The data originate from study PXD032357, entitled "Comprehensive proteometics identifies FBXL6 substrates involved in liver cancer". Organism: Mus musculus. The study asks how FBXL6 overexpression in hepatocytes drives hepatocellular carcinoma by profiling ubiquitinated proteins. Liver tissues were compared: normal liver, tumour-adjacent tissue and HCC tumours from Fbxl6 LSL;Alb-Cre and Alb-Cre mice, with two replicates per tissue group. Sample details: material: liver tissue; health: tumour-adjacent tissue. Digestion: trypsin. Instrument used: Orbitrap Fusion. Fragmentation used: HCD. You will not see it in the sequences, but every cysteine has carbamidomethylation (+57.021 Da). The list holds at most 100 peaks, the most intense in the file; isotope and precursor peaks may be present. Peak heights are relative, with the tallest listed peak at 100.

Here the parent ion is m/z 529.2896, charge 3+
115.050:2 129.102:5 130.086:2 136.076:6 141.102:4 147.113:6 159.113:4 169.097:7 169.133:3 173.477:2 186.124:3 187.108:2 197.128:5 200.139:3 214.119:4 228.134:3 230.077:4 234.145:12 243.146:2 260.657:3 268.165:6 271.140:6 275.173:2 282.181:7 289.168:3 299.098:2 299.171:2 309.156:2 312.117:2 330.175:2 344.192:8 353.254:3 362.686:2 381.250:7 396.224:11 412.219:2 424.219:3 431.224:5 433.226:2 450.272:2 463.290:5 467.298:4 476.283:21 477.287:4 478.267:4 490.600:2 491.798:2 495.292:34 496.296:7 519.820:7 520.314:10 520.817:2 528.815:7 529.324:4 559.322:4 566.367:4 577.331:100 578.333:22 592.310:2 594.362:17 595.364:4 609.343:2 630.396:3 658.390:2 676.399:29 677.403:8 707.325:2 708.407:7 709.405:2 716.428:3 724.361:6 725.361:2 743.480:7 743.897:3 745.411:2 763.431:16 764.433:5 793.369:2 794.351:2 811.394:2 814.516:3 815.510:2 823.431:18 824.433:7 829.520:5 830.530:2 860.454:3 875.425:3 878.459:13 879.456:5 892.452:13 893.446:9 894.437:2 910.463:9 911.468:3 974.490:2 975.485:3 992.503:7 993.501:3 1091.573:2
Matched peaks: y(1) +K (147.11); y(2) +S (234.15); y(3) +K[GG] (476.28); y(4) +T (577.33); y(4)^2+ (289.17); y(5) +V (676.40); y(6) +S (763.43); y(7) +D (878.46); y(8) +N (992.50); y(9) +V (1091.57); y(13)^2+ (743.90); b(2) +VP (197.13); b(3) +A (268.17); b(4) +I (381.25); b(5) +N (495.29); b(6) +V (594.36); b(7) +N (708.41); b(8) +D (823.43); b(9) +S (910.46); y(1)-H2O (129.10); y(1)-NH3 (130.09); y(4)-H2O (559.32); y(5)-H2O (658.39); y(7)-H2O (860.45); y(7)-NH3^2+ (431.22); y(8)-H2O (974.49); b(5)-NH3 (478.27); b(9)-H2O (892.45); a(2) (169.13); a(4) (353.25); a(5) (467.30); a(6) (566.37); internal PA-CO (141.10); internal SV-CO (159.11); internal PA (169.10); internal NV-CO (186.12); internal SV (187.11); internal IN-CO (200.14); internal NV (214.12); internal IN (228.13); internal ND (230.08); internal PAI (282.18); internal AIN (299.17); internal K[GG]S (330.18); internal TK[GG] (344.19); internal PAIN (396.22); y(3) isotope (477.29); b(5) isotope (496.30); y(4) isotope (578.33); b(6) isotope (595.36); y(5) isotope (677.40); b(7) isotope (709.41); y(6) isotope (764.43); b(8) isotope (824.43); y(7) isotope (879.46); b(9) isotope (911.47); y(8) isotope (993.50)
Peptide call: VPAINVNDSVTK[GG]SK
Conf.: 0.99
Not ruled out: n/a
Modifications: a diglycine remnant of ubiquitin on K12
Calculated mass: 1584.8471 Da
Bond coverage: 13 of 13
Measured neutral mass: 1584.847 Da
Residues the ladder does not order: none